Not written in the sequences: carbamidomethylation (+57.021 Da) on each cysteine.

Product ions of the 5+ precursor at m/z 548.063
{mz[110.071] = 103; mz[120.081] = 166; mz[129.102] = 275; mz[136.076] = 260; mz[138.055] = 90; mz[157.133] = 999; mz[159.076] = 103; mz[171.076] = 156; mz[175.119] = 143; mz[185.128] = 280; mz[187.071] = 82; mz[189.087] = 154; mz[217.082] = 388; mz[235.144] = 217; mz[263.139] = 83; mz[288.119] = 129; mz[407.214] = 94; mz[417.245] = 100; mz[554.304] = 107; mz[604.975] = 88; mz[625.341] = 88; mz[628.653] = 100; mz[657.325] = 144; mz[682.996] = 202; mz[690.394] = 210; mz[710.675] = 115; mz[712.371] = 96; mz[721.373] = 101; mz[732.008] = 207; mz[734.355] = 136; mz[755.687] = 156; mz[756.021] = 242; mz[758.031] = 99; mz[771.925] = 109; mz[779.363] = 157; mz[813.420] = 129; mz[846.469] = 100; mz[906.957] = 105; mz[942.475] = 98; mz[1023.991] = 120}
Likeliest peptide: AITDAAM(+15.99)M(+31.99)AEELKKEQDTSAHLER 0.90
Modified residues: oxidation on M7 and dioxidation on M8
Formula: C111H186N32O44S2
Monoisotopic mass: 2735.2742 Da
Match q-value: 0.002
Precursor neutral mass: 2735.279 Da
Stretches of unproven order: A1-I2, T3-D4, E10-L12, K14-D17, L22-E23
Matched peaks:
110.071 immonium H
157.133 a2
159.076 internal-SA
171.076 internal-TS-H2O
175.119 y1
185.128 b2
187.071 internal-DA
189.087 internal-TS
217.082 internal-TD
288.119 internal-TDA
407.214 y7 2+
417.245 y3
554.304 y4
604.975 y15 3+
625.341 y5
628.653 y16 3+
657.325 y11 2+
682.996 y17 3+
712.371 y6
721.373 y12 2+
732.008 y18 3+
755.687 y19 3+
756.021 y19 3+ iso1
779.363 y20 3+
813.420 y7
906.957 y15 2+
942.475 y16 2+
1023.991 y17 2+

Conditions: This one is from Homo sapiens. Cleavage enzyme: trypsin. The instrument in this experiment was Q Exactive; ions were fragmented by HCD.